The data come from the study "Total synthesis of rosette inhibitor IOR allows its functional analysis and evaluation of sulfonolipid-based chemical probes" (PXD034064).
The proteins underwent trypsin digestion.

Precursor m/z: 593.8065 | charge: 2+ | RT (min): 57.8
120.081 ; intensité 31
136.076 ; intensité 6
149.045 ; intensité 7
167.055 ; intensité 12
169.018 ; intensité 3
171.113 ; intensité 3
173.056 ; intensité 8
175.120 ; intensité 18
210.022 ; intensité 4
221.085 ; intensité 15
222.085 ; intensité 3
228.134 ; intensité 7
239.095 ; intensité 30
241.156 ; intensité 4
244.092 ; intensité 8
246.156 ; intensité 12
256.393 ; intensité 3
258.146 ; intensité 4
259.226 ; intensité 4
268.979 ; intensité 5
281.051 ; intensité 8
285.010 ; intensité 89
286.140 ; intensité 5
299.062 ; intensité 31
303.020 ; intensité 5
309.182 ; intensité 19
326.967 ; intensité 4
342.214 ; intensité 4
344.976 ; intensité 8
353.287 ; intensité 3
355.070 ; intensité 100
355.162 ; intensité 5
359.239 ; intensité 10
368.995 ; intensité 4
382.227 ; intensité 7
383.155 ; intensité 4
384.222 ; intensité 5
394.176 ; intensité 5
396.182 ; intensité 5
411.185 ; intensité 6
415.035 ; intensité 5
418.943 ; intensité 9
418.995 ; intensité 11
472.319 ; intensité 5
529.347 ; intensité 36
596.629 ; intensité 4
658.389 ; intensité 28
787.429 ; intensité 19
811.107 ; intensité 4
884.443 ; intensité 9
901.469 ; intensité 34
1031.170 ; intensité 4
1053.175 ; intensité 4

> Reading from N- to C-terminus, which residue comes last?
Arginine (R)

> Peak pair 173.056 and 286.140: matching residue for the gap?
The gap comes to 113.084. The residue that fits is leucine or isoleucine (L/I), residue mass 113.084.

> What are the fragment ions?
175.120 -> y1+ | 246.156 -> y2+ | 359.239 -> y3+ | 472.319 -> y4+ | 529.347 -> y5+ | 658.389 -> y6+ | 787.429 -> y7+ | 901.469 -> y8+ | 173.056 -> b2+ | 286.140 -> b3+ | 342.214 -> y3-NH3+ | 884.443 -> y8-NH3+ | 383.155 -> b4-NH3+ | 258.146 -> a3+

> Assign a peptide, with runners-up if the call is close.
DGLNEEGLLAR, 99%

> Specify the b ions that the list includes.
b2 and b3.

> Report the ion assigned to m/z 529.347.
Ion: y5+. m/z: 529.347. Corresponds to the last 5 residues (GLLAR), charge 1+.